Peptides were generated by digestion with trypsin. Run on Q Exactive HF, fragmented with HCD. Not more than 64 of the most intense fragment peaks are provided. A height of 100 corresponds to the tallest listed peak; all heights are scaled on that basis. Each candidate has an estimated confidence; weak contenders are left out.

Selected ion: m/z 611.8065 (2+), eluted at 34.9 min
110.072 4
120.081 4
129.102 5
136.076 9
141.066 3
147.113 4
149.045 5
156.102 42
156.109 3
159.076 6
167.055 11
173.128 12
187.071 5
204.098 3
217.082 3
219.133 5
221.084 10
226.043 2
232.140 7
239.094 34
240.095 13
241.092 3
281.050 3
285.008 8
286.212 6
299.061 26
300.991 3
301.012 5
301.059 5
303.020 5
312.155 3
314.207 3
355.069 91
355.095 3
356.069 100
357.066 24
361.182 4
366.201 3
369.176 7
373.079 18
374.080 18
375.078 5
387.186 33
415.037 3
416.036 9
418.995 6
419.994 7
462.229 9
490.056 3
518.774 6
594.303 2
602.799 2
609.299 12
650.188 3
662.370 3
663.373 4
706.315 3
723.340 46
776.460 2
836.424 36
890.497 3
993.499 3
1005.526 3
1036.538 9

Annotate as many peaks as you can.
120.081 [imm(F)]; 159.076 [a2]; 187.071 [b2]; 232.140 [y2]; 361.182 [y3]; 369.176 [b3-H2O]; 387.186 [b3]; 462.229 [y4]; 518.774 [y8^2]; 602.799 [parent-H2O^2]; 609.299 [y5]; 706.315 [y6-NH3]; 723.340 [y6]; 836.424 [y7]; 1036.538 [y8]

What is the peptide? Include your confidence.
GEK(+72.02)INFTEGR
Conf.: 90%

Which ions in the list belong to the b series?
b2 and b3.

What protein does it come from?
Glucose-6-phosphate isomerase (LOC113209585, A0A6J1SQ90, Frankliniella occidentalis), residues 87 to 96.